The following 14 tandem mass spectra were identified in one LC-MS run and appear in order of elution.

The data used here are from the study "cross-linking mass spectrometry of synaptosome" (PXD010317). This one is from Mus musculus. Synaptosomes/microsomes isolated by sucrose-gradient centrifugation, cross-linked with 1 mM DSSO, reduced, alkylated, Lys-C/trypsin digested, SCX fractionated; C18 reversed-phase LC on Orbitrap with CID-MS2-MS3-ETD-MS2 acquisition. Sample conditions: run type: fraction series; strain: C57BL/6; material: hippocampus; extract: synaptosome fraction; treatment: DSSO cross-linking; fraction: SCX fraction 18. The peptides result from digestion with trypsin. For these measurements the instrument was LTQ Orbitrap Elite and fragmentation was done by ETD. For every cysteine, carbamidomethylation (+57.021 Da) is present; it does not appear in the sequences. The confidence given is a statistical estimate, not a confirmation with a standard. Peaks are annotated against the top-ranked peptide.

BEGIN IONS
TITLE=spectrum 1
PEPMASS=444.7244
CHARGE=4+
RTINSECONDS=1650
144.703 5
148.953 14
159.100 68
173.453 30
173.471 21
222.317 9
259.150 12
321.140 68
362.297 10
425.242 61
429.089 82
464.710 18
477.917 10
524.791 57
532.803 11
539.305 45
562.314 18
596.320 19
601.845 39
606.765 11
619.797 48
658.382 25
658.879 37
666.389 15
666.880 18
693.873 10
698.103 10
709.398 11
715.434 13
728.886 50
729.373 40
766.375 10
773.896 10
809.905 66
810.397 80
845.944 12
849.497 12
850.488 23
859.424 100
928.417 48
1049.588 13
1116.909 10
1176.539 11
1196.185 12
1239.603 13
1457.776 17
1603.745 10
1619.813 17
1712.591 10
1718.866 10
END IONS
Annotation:
m/z 709.398: y7
m/z 159.100: z1 +R
m/z 539.305: z5
m/z 596.320: z6 +G
m/z 849.497: z8 +RP
m/z 425.242: z8^2
m/z 524.791: z10^2 +QA
m/z 728.886: z14^2
m/z 321.140: c3 +ESS
m/z 928.417: c9
m/z 464.710: c9^2
m/z 619.797: c12^2 +RPG
m/z 766.375: c15^2 +VPP
m/z 809.905: c16^2 +S
m/z 850.488: z8+H
m/z 1049.588: z10+H
Rank 1: ESSSPSHQARPGVPPSR, fairly high, 90%
Chemical formula: C73H118N26O26 | Precursor mass error: -1.4 ppm | Share of listed intensity explained: 45%

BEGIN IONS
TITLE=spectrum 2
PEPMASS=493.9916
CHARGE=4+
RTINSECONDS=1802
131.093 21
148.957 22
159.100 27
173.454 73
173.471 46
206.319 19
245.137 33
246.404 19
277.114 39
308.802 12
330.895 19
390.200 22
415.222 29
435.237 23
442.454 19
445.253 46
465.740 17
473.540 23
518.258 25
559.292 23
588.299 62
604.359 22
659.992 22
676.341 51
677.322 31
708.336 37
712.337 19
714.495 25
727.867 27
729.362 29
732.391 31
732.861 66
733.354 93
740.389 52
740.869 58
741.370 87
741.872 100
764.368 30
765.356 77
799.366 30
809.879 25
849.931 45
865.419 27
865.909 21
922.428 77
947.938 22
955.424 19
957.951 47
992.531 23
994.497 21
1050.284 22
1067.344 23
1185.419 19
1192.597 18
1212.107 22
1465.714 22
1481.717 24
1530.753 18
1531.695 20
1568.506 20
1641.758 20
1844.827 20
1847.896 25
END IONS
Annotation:
m/z 131.093: z1 +K
m/z 245.137: z2 +N
m/z 445.253: z4 +SI
m/z 559.292: z5 +N
m/z 415.222: z7^2 +NR
m/z 465.740: z8^2 +T
m/z 588.299: z11^2 +ASS
m/z 764.368: z15^2
m/z 277.114: c3 +SDG
m/z 390.200: c4 +L
m/z 518.258: c6 +GA
m/z 799.366: c9 +SGH
m/z 708.336: c15^2
m/z 765.356: c16^2 +N
m/z 865.419: c18^2 +SI
m/z 922.428: c19^2 +N
Rank 1: SDGLGASGHASSTNRNSINK, high, 99%
Chemical formula: C77H129N29O32 | Precursor mass error: +0.7 ppm | Share of listed intensity explained: 28%

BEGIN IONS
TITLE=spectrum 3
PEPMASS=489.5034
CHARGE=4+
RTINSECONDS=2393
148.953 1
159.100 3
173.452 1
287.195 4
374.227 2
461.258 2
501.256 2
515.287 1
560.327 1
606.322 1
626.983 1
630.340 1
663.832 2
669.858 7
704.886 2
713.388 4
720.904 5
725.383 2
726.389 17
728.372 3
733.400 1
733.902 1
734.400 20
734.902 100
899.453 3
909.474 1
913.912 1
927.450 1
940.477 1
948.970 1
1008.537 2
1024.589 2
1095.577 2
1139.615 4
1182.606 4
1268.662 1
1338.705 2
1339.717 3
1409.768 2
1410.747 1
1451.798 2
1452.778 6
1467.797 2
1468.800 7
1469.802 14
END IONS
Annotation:
m/z 159.100: z1 +R
m/z 501.256: z4 +NLD
m/z 927.450: z8
m/z 606.322: z10^2 +RK
m/z 663.832: z11^2 +D
m/z 630.340: c6
m/z 515.287: c9^2 +DRK
m/z 728.372: c13^2
m/z 899.453: c16^2 +NLD
Rank 1: VISPSEDRKQPSNNLDR, fairly high, 90%
Chemical formula: C80H135N27O30 | Precursor mass error: -1.2 ppm | Share of listed intensity explained: 7%

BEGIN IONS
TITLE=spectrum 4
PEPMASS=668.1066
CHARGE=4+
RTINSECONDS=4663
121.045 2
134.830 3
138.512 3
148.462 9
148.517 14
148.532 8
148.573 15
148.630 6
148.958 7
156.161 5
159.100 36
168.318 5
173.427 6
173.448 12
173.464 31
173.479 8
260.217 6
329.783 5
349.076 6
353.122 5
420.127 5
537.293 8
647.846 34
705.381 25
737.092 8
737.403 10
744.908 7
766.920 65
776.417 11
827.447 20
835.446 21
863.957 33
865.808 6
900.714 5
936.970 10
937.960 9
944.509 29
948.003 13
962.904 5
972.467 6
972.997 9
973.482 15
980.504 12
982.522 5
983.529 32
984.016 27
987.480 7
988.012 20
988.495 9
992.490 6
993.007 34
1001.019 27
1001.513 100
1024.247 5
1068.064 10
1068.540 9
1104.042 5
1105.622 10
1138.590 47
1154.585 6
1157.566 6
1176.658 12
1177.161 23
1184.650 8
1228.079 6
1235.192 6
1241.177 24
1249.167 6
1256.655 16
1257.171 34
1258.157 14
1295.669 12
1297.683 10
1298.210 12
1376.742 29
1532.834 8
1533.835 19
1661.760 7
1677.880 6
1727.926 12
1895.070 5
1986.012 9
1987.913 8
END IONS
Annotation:
m/z 159.100: z1 +R
m/z 537.293: z5
m/z 705.381: z7 +AP
m/z 776.417: z8 +A
m/z 944.509: z10 +AP
m/z 1001.513: z11 +G
m/z 1138.590: z12 +H
m/z 647.846: z13^2 +R
m/z 827.447: z25^3
m/z 1376.742: c13
m/z 1532.834: c14 +R
m/z 766.920: c14^2
m/z 835.446: c15^2 +H
m/z 863.957: c16^2 +G
m/z 948.003: c18^2 +AP
m/z 983.529: c19^2 +A
m/z 1256.655: c25^2
Rank 1: (+42.01)-METGPAPLVAPPRRHGAPAAPSPPPR, fairly high, 90%
Chemical formula: C118H189N37O32S | Precursor mass error: -1.8 ppm | Share of listed intensity explained: 44%

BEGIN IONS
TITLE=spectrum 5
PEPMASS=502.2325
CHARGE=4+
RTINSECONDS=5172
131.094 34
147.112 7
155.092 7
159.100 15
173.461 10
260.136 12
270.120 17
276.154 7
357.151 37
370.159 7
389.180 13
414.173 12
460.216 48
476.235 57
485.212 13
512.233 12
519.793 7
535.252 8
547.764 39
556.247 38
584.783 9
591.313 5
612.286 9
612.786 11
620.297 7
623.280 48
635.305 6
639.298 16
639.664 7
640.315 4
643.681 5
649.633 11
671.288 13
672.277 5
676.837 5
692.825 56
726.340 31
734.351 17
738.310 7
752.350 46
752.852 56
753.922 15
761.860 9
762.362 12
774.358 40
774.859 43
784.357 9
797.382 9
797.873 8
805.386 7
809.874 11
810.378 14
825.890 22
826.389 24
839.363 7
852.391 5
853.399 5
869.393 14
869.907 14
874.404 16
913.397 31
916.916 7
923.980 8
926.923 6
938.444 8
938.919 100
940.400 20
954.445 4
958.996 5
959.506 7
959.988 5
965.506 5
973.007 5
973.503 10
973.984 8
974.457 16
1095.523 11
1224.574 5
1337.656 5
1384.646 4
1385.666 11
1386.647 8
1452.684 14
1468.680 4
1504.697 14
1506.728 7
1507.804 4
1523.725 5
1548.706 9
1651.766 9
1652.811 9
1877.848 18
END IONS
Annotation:
m/z 147.112: y1 +K
m/z 276.154: y2 +E
m/z 476.235: y4 +AE
m/z 639.298: y5 +Y
m/z 954.445: y8 +VTD
m/z 131.094: z1 +K
m/z 260.136: z2 +E
m/z 389.180: z3 +E
m/z 460.216: z4 +A
m/z 623.280: z5 +Y
m/z 738.310: z6 +D
m/z 839.363: z7 +T
m/z 547.764: z9^2 +RV
m/z 612.286: z10^2 +E
m/z 726.340: z12^2 +DL
m/z 761.860: z13^2 +A
m/z 797.382: z14^2 +A
m/z 825.890: z15^2 +G
m/z 926.923: z17^2 +DS
m/z 155.092: c1 +H
m/z 270.120: c2 +D
m/z 357.151: c3 +S
m/z 414.173: c4 +G
m/z 485.212: c5 +A
m/z 556.247: c6 +A
m/z 784.357: c8 +DL
m/z 913.397: c9 +E
m/z 535.252: c10^2 +R
m/z 584.783: c11^2 +V
m/z 635.305: c12^2 +T
m/z 1384.646: c13 +D
m/z 692.825: c13^2
m/z 774.358: c14^2 +Y
m/z 809.874: c15^2 +A
m/z 874.404: c16^2 +E
m/z 938.919: c17^2 +E
m/z 1224.574: z10+H
m/z 1337.656: z11+H
m/z 1452.684: z12+H
m/z 1523.725: z13+H
m/z 612.786: z10^2 isotope
m/z 762.362: z13^2 isotope
m/z 774.859: c14^2 isotope
m/z 810.378: c15^2 isotope
m/z 826.389: z15^2 isotope
Rank 1: HDSGAADLERVTDYAEEK, high, 99%
Chemical formula: C83H128N24O34 | Precursor mass error: -0.8 ppm | Share of listed intensity explained: 65%

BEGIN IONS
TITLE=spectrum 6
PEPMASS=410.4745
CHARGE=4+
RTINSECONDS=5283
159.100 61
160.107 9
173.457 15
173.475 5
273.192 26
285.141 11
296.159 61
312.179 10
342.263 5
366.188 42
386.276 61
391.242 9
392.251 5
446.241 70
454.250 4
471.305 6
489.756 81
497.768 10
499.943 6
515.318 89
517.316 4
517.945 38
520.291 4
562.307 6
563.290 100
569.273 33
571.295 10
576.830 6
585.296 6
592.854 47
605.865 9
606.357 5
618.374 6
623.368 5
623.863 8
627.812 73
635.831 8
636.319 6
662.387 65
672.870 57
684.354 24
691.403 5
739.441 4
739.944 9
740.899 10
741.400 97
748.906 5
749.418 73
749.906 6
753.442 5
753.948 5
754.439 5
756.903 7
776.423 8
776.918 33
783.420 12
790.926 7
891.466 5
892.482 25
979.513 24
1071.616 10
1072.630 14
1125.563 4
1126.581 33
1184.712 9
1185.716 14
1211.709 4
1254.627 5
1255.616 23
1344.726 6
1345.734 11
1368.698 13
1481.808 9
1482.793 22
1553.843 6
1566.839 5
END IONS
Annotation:
m/z 312.179: y2 +HR
m/z 585.296: y4 +LC
m/z 159.100: z1 +R
m/z 296.159: z2 +H
m/z 569.273: z4 +LC
m/z 285.141: z4^2
m/z 891.466: z7 +KPP
m/z 446.241: z7^2
m/z 489.756: z8^2 +S
m/z 563.290: z9^2 +F
m/z 1254.627: z10 +E
m/z 627.812: z10^2
m/z 684.354: z11^2 +L
m/z 740.899: z12^2 +I
m/z 517.945: z13^3 +A
m/z 160.107: c2 +AA
m/z 273.192: c3 +I
m/z 386.276: c4 +L
m/z 515.318: c5 +E
m/z 662.387: c6 +F
m/z 749.418: c7 +S
m/z 1071.616: c10 +KPP
m/z 1184.712: c11 +L
m/z 592.854: c11^2
m/z 1344.726: c12 +C
m/z 672.870: c12^2
m/z 741.400: c13^2 +H
m/z 892.482: z7+H
m/z 979.513: z8+H
m/z 1126.581: z9+H
m/z 1255.616: z10+H
Rank 1: AAILEFSKPPLCHR, high, 99%
Chemical formula: C74H119N21O19S | Precursor mass error: -1.4 ppm | Share of listed intensity explained: 76%

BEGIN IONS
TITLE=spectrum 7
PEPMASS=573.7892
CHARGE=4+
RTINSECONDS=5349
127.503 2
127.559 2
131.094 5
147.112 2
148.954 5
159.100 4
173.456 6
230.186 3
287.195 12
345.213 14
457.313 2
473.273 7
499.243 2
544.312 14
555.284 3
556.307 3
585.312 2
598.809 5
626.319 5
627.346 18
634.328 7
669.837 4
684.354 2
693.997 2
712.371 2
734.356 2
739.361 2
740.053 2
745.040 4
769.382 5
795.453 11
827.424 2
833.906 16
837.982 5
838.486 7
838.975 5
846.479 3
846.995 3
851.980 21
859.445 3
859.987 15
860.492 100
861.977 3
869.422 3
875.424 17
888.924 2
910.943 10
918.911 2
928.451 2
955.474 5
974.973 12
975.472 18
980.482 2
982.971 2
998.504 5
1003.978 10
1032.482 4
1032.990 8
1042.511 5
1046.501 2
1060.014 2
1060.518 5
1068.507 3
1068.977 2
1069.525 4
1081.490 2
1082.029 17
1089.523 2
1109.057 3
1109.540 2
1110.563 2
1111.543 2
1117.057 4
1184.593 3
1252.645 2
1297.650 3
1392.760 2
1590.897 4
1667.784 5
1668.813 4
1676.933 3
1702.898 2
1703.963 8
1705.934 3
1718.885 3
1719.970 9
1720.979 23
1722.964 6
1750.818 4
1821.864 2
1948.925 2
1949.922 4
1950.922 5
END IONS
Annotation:
m/z 147.112: y1 +K
m/z 131.094: z1 +K
m/z 287.195: z2 +R
m/z 473.273: z3 +W
m/z 544.312: z4 +A
m/z 555.284: z9^2
m/z 626.319: z11^2 +AA
m/z 669.837: z12^2 +S
m/z 769.382: z14^2 +AQ
m/z 833.906: z15^2 +E
m/z 869.422: z16^2 +A
m/z 1948.925: z18 +NP
m/z 974.973: z18^2
m/z 1032.482: z19^2 +D
m/z 230.186: c2 +VI
m/z 345.213: c3 +D
m/z 556.307: c5 +NP
m/z 627.346: c6 +A
m/z 827.424: c8 +EA
m/z 955.474: c9 +Q
m/z 1042.511: c10 +S
m/z 1184.593: c12 +AA
m/z 875.424: c17^2
m/z 910.943: c18^2 +A
m/z 1003.978: c19^2 +W
m/z 1082.029: c20^2 +R
m/z 1110.563: z9+H
m/z 1252.645: z11+H
m/z 975.472: z18^2 isotope
m/z 1032.990: z19^2 isotope
m/z 1949.922: z18 isotope
m/z 1950.922: z18 2nd isotope
Rank 1: VIDNPAEAQSAALEEGHAWRK, high, 99%
Chemical formula: C99H154N30O33 | Precursor mass error: -0.8 ppm | Share of listed intensity explained: 40%

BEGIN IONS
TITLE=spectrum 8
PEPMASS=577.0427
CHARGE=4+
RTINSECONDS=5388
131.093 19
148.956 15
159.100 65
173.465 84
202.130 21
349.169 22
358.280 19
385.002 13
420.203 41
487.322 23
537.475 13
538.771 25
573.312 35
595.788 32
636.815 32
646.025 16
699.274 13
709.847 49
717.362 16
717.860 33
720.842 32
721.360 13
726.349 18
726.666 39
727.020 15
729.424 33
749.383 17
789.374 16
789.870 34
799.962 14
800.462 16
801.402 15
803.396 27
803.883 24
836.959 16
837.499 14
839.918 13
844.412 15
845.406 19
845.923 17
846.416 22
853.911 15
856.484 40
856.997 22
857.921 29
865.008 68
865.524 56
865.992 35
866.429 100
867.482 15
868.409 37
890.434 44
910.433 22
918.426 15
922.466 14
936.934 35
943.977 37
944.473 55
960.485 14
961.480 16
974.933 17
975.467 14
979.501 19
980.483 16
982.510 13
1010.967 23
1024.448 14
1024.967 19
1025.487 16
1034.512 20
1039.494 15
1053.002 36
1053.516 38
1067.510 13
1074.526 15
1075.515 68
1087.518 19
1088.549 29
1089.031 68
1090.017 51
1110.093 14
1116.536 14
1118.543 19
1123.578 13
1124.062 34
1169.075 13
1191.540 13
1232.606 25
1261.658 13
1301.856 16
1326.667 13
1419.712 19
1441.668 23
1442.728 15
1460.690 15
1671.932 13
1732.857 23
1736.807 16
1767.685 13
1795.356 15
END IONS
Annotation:
m/z 131.093: z1 +K
m/z 202.130: z2 +A
m/z 349.169: z3 +M(+15.99)
m/z 420.203: z4 +A
m/z 1034.512: z10
m/z 720.842: z13^2 +DYQ
m/z 789.374: z14^2 +H
m/z 910.433: z16^2 +NQ
m/z 974.933: z17^2 +E
m/z 358.280: c3 +IKV
m/z 487.322: c4 +E
m/z 729.424: c6 +NQ
m/z 636.815: c10^2
m/z 801.402: c13^2 +DIT
m/z 943.977: c16^2 +SVV
m/z 979.501: c17^2 +A
m/z 1053.002: c18^2 +M(+15.99)
m/z 1088.549: c19^2 +A
m/z 944.473: c16^2 isotope
Rank 1: IKVENQHDYQDITSVVAM(+15.99)AK, high, 99%
Chemical formula: C99H161N27O34S | Precursor mass error: -0.1 ppm | Share of listed intensity explained: 20%

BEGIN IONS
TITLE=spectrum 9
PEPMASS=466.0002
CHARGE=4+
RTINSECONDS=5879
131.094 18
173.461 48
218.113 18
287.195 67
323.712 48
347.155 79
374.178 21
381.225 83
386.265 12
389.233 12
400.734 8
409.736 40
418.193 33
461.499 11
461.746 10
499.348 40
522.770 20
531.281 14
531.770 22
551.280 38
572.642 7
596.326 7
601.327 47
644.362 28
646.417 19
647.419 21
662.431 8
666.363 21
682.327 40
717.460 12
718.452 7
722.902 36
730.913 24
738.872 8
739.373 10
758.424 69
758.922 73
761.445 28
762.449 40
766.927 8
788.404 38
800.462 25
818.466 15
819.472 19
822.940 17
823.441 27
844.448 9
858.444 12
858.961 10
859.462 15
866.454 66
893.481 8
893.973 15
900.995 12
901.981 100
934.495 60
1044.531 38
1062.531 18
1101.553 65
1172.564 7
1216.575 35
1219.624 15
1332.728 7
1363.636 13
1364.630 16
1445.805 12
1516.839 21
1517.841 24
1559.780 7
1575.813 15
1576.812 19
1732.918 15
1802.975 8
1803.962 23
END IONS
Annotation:
m/z 662.431: y5
m/z 131.094: z1 +K
m/z 287.195: z2 +R
m/z 386.265: z3 +V
m/z 499.348: z4 +L
m/z 646.417: z5 +F
m/z 323.712: z5^2
m/z 761.445: z6 +D
m/z 381.225: z6^2
m/z 818.466: z7 +G
m/z 409.736: z7^2
m/z 1062.531: z9 +ED
m/z 531.770: z9^2
m/z 666.363: z11^2 +LR
m/z 722.902: z12^2 +L
m/z 758.424: z13^2 +A
m/z 822.940: z14^2 +E
m/z 572.642: z15^3 +A
m/z 218.113: c2 +EA
m/z 347.155: c3 +E
m/z 418.193: c4 +A
m/z 531.281: c5 +L
m/z 644.362: c6 +L
m/z 800.462: c7 +R
m/z 400.734: c7^2
m/z 1044.531: c9 +ED
m/z 522.770: c9^2
m/z 1101.553: c10 +G
m/z 551.280: c10^2
m/z 1216.575: c11 +D
m/z 1363.636: c12 +F
m/z 682.327: c12^2
m/z 738.872: c13^2 +L
m/z 1575.813: c14 +V
m/z 788.404: c14^2
m/z 866.454: c15^2 +R
m/z 762.449: z6+H
m/z 819.472: z7+H
m/z 934.495: z8+H
m/z 1332.728: z11+H
m/z 1445.805: z12+H
m/z 1516.839: z13+H
m/z 739.373: c13^2 isotope
m/z 758.922: z13^2 isotope
m/z 823.441: z14^2 isotope
m/z 1364.630: c12 isotope
m/z 1517.841: z13+H isotope
m/z 1576.812: c14 isotope
Rank 1: EAEALLREDGDFLVRK, high, 99%
Chemical formula: C81H133N23O27 | Precursor mass error: -1.3 ppm | Share of listed intensity explained: 75%

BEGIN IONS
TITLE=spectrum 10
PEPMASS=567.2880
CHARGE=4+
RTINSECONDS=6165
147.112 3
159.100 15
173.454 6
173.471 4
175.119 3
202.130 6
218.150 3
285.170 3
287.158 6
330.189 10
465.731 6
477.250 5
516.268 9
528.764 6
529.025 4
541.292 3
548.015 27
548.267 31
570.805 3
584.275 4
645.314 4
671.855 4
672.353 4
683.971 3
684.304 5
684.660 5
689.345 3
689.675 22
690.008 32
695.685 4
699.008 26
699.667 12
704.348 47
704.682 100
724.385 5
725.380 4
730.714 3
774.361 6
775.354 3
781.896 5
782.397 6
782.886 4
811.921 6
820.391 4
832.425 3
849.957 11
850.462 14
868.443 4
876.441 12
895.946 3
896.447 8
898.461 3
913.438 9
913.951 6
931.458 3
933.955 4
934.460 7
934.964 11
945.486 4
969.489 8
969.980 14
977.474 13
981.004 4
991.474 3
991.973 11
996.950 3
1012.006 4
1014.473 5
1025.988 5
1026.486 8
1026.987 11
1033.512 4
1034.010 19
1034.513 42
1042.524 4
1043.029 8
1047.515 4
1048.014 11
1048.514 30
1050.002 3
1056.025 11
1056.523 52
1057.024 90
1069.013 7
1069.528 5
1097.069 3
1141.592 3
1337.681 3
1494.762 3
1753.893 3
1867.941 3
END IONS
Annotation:
m/z 147.112: y1 +K
m/z 202.130: z2 +AK
m/z 330.189: z3 +Q
m/z 516.268: z4 +W
m/z 645.314: z5 +E
m/z 774.361: z6 +E
m/z 465.731: z7^2 +R
m/z 570.805: z9^2 +LP
m/z 724.385: z12^2 +HGL
m/z 781.896: z13^2 +D
m/z 895.946: z15^2 +EV
m/z 945.486: z16^2 +V
m/z 218.150: c2 +SI
m/z 477.250: c4 +CV
m/z 820.391: c7 +EVD
m/z 1014.473: c9 +HG
m/z 1337.681: c12 +LLP
m/z 811.921: c14^2 +RE
m/z 876.441: c15^2 +E
m/z 969.489: c16^2 +W
m/z 1033.512: c17^2 +Q
m/z 689.345: c17^3
m/z 1069.013: c18^2 +A
m/z 704.348: c6-H
m/z 782.397: z13^2 isotope
Rank 1: SICVEVDHGLLPREEWQAK, fairly high, 90%
Chemical formula: C99H156N28O31S | Precursor mass error: +0.7 ppm | Share of listed intensity explained: 18%

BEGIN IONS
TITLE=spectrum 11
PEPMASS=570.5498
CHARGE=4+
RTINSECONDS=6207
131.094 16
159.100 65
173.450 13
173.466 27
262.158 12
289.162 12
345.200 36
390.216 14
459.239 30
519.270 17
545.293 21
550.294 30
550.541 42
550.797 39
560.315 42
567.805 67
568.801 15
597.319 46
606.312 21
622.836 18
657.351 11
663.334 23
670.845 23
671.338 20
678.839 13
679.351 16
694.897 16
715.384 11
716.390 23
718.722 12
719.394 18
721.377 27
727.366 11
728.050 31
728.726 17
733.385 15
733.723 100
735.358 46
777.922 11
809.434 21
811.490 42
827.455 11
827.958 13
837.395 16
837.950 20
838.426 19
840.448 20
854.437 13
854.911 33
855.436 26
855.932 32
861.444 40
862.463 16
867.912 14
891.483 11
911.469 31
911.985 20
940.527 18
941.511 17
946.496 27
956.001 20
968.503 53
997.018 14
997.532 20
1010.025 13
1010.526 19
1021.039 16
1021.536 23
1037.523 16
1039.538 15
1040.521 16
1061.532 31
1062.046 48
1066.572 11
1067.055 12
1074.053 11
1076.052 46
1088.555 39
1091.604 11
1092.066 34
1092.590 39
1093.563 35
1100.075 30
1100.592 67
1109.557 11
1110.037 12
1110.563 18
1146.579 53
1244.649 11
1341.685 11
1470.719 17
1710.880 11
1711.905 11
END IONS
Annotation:
m/z 679.351: y6
m/z 159.100: z1 +R
m/z 345.200: z3 +SV
m/z 459.239: z4 +N
m/z 606.312: z5 +F
m/z 663.334: z6 +G
m/z 1146.579: z10
m/z 670.845: z12^2 +GH
m/z 735.358: z13^2 +E
m/z 1010.025: z19^2
m/z 1066.572: z20^2 +L
m/z 262.158: c2 +ML
m/z 390.216: c4 +AG
m/z 811.490: c8
m/z 940.527: c9 +E
m/z 997.532: c10 +G
m/z 567.805: c11^2 +H
m/z 716.390: c14^2 +VPT
m/z 809.434: c15^2 +W
m/z 837.950: c16^2 +G
m/z 911.469: c17^2 +F
m/z 968.503: c18^2 +N
m/z 1061.532: c20^2 +SV
m/z 1470.719: z13+H
m/z 1010.526: z19^2 isotope
Rank 1: MLAGKPPVEGHVPTWGFNSVR, high, 99%
Chemical formula: C104H159N29O27S | Precursor mass error: +0.9 ppm | Share of listed intensity explained: 32%

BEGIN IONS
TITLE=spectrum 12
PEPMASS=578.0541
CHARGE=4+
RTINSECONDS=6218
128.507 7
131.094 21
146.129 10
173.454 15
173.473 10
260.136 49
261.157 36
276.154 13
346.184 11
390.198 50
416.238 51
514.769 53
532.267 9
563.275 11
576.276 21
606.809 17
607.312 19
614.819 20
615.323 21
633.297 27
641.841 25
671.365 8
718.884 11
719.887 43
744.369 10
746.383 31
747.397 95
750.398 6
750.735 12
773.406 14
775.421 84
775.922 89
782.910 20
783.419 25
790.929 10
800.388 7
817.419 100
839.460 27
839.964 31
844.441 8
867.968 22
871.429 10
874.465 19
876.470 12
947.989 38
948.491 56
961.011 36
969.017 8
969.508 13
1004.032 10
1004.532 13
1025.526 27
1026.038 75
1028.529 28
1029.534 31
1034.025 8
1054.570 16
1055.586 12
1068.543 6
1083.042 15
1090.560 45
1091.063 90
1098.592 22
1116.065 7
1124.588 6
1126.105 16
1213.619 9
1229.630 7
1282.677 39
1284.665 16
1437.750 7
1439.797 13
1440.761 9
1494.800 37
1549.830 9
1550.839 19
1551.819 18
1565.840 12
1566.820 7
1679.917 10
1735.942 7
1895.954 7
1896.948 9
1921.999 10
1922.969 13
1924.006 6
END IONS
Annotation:
m/z 276.154: y2 +EK
m/z 131.094: z1 +K
m/z 260.136: z2 +E
m/z 416.238: z3 +R
m/z 563.275: z4 +M(+15.99)
m/z 874.465: z7 +LTP
m/z 1028.529: z9 +GP
m/z 514.769: z9^2
m/z 606.809: z11^2 +SP
m/z 747.397: z14^2 +API
m/z 782.910: z15^2 +A
m/z 839.460: z16^2 +L
m/z 867.968: z17^2 +G
m/z 961.011: z18^2 +W
m/z 1025.526: z19^2 +E
m/z 1083.042: z20^2 +D
m/z 146.129: c1 +K
m/z 261.157: c2 +D
m/z 390.198: c3 +E
m/z 576.276: c4 +W
m/z 633.297: c5 +G
m/z 746.383: c6 +L
m/z 817.419: c7 +A
m/z 1098.592: c10 +API
m/z 1282.677: c12 +SP
m/z 641.841: c12^2
m/z 718.884: c14^2 +GP
m/z 1549.830: c15 +L
m/z 775.421: c15^2
m/z 947.989: c18^2 +TPM(+15.99)
m/z 1026.038: c19^2 +R
m/z 1090.560: c20^2 +E
m/z 1029.534: z9+H
m/z 1213.619: z11+H
m/z 1494.800: z14+H
m/z 1565.840: z15+H
m/z 1735.942: z17+H
m/z 607.312: z11^2 isotope
m/z 775.922: c15^2 isotope
m/z 839.964: z16^2 isotope
m/z 948.491: c18^2 isotope
m/z 1091.063: c20^2 isotope
Rank 1: KDEWGLAAPISPGPLTPM(+15.99)REK, high, 99%
Chemical formula: C103H165N27O31S | Precursor mass error: -0.5 ppm | Share of listed intensity explained: 74%

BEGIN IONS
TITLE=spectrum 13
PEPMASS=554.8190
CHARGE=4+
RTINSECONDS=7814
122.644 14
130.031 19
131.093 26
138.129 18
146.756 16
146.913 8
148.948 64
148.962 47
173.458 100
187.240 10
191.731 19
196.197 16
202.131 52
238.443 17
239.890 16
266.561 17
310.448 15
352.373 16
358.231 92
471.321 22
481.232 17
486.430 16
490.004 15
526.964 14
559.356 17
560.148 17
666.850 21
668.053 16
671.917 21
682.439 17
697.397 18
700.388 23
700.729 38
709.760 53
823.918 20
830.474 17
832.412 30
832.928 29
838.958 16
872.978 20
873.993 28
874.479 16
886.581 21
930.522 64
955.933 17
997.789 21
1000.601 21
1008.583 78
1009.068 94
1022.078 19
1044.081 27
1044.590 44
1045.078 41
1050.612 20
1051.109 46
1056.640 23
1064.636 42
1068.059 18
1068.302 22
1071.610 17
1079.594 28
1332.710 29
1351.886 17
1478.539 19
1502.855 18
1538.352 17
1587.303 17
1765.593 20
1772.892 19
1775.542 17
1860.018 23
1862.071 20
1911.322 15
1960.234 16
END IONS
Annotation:
m/z 131.093: z1 +K
m/z 202.131: z2 +A
m/z 358.231: z3 +R
m/z 471.321: z4 +L
m/z 671.917: z12^2
m/z 872.978: z16^2
m/z 700.388: z19^3 +LIQ
m/z 1332.710: c12
m/z 666.850: c12^2
m/z 830.474: c15^2 +LLT
m/z 873.993: c16^2 +S
m/z 1860.018: c17 +L
m/z 930.522: c17^2
m/z 1008.583: c18^2 +R
m/z 1044.081: c19^2 +A
m/z 559.356: z5+H
m/z 1044.590: c19^2 isotope
Rank 1: TLIQNCGASTIRLLTSLRAK, fairly high, 90%
Chemical formula: C94H170N30O29S | Precursor mass error: -0.1 ppm | Share of listed intensity explained: 30%

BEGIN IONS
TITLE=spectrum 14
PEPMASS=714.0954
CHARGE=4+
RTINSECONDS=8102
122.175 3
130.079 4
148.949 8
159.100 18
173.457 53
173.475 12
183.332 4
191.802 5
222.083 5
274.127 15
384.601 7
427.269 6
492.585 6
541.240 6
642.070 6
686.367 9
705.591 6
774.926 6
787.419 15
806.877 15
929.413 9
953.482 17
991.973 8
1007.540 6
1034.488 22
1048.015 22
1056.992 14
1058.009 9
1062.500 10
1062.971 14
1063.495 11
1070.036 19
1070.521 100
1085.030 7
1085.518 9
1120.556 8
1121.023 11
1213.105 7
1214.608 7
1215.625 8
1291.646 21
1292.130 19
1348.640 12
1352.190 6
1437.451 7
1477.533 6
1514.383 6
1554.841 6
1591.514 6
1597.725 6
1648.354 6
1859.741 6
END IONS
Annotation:
m/z 159.100: z1 +R
m/z 274.127: z2 +D
m/z 929.413: z16^2
m/z 1034.488: z18^2 +LP
m/z 1085.030: z19^2 +T
m/z 427.269: c4
m/z 686.367: c6 +VC
m/z 787.419: c7 +T
m/z 1120.556: c20^2
m/z 1348.640: c24^2
m/z 1597.725: z14+H
Rank 1: SKPPVCTLPNFLFEDGESFGQGRDR, fairly high, 90%
Chemical formula: C125H189N35O40S | Precursor mass error: -0.9 ppm | Share of listed intensity explained: 20%